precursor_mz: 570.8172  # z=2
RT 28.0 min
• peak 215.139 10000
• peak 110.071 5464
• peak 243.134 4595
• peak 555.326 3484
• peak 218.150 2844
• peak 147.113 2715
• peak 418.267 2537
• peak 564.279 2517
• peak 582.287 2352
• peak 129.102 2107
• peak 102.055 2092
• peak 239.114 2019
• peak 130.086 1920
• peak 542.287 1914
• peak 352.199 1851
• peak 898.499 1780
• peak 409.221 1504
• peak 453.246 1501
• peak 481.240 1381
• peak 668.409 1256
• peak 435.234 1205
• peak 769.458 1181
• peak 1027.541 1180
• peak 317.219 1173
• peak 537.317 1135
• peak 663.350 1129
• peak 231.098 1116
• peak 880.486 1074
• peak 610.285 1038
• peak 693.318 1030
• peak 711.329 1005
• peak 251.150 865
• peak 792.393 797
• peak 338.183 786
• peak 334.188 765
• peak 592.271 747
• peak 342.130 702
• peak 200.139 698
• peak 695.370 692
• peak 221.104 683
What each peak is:
immonium E	102.055
immonium H	110.071
y1-H2O+	129.102
y1-NH3+	130.086
y1+	147.113
y2-H2O+	200.139
a2+	215.139
y2+	218.150
HT-H2O internal	221.104
ET internal	231.098
HT internal	239.114
b2+	243.134
LH internal	251.150
y3+	317.219
TLH-H2O internal	334.188
HTV internal	338.183
TLH internal	352.199
HTVA internal	409.221
y4+	418.267
TLHT internal	453.246
ETLH internal	481.240
y5-H2O+	537.317
y5+	555.326
y6+	668.409
y7+	769.458
y8-H2O+	880.486
y8+	898.499
y9+	1027.541
ID: LEETLHTVAK
Probability correct: 0.99
Chemical formula: C50H85N13O17 | Calculated monoisotopic mass: 1139.6186 Da | Precursor error: +1.1 ppm | Backbone bonds with an ion: 9 of 9 | Precursor neutral mass: 1139.620 Da | Order not shown by the fragments: none

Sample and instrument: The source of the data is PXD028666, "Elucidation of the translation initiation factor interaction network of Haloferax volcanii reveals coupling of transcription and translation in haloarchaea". Species of origin: Haloferax volcanii. The study maps the protein-protein interaction network of archaeal translation initiation factors and RNA polymerase subunits in Haloferax volcanii. N-terminally His6-tagged baits were overproduced in deletion or wild-type strains, affinity isolated under high salt, and co-isolated proteins identified by LC-MS/MS, with DHFR-overproducing and empty-vector strains as negative controls, in three biological replicates. The sample: material: cytoplasmic extract, nickel affinity eluate; extract: His6-tag co-affinity isolation, tryptic digest. Digest: trypsin. Spectra were recorded on LTQ Orbitrap Velos using HCD fragmentation.